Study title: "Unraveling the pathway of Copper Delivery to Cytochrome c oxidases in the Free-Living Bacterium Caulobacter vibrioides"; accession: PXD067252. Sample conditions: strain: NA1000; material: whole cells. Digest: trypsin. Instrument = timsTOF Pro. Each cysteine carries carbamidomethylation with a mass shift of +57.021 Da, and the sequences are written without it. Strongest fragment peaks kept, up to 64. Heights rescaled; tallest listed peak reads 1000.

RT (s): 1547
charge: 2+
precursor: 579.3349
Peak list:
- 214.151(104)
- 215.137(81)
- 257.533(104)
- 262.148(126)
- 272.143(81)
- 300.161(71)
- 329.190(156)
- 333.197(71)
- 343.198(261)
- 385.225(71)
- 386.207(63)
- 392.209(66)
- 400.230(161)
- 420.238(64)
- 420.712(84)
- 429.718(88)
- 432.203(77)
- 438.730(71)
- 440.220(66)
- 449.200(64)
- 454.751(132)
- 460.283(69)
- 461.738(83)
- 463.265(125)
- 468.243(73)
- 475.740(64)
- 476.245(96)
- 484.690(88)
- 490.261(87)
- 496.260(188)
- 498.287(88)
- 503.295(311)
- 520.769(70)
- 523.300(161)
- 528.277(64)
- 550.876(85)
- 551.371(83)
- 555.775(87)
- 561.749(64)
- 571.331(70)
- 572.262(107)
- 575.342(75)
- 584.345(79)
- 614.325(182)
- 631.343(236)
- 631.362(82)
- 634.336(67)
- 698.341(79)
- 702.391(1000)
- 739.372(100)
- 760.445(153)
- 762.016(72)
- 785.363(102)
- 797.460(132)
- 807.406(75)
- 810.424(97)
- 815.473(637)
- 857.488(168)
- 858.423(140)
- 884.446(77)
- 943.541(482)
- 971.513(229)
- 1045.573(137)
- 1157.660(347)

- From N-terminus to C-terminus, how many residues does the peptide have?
  Length: 10 residues.

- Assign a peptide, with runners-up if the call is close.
  ITQLAQTNLR (99%)

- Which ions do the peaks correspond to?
  b2 = 215.137, b3 = 343.198, y3-NH3 = 385.225, y8-H2O^2 = 463.265, y4 = 503.295, y5-NH3 = 614.325, y5 = 631.343, y6 = 702.391, y7-H2O = 797.460, y7 = 815.473, y8 = 943.541, precursor = 1157.660

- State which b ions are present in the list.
  b2 and b3.

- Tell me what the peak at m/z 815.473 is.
  The peak at m/z 815.473 is assigned to y7, which represents the last 7 residues (LAQTNLR), charge 1+.

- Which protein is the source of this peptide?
  Protein QmcA (CCNA_03485, A0A0H3CDE5), residues 109 to 118.

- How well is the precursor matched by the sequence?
  Error in ppm: -1.0 (calculated m/z 579.3355).